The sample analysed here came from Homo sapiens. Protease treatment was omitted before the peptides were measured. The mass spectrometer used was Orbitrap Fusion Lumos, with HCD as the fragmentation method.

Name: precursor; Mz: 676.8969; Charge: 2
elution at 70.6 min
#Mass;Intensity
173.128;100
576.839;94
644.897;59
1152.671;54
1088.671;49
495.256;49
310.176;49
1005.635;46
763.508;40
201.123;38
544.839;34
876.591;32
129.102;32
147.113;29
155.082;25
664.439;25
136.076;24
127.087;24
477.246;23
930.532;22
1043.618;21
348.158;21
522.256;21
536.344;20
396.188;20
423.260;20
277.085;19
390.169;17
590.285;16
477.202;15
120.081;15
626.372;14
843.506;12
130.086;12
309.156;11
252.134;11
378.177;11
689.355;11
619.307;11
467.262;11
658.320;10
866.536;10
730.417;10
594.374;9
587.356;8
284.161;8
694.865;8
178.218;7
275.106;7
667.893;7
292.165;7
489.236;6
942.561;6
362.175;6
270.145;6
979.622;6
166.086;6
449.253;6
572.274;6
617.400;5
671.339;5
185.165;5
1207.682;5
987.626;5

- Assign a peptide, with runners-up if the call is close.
  TVM[Oxidation]ELVKIIYK
Match probability: 99%

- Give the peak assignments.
  173.128: a2 | 576.839: y9++ | 644.897: prec-CH4SO++ | 1152.671: y9 | 1088.671: y9-CH4SO | 310.176: y2 | 1005.635: y8 | 763.508: y6 | 201.123: b2 | 544.839: y9-CH4SO++ | 876.591: y7 | 129.102: y1-H2O | 147.113: y1 | 664.439: y5 | 136.076: immonium Y | 930.532: b8 | 1043.618: b9 | 348.158: b3 | 536.344: y4 | 423.260: y3 | 277.085: internal-M[Oxidation]E | 390.169: internal-M[Oxidation]EL | 590.285: b5 | 477.202: b4 | 626.372: y10++ | 130.086: y1-NH3 | 689.355: b6 | 866.536: b8-CH4SO | 594.374: y10-CH4SO++ | 284.161: b3-CH4SO | 667.893: prec-H2O++ | 292.165: y2-H2O | 489.236: internal-VM[Oxidation]EL | 979.622: b9-CH4SO | 572.274: b5-H2O | 671.339: b6-H2O | 987.626: y8-H2O

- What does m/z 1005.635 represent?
  The ion at m/z 1005.635 is y8, corresponding to the last 8 residues (ELVKIIYK), charge 1+.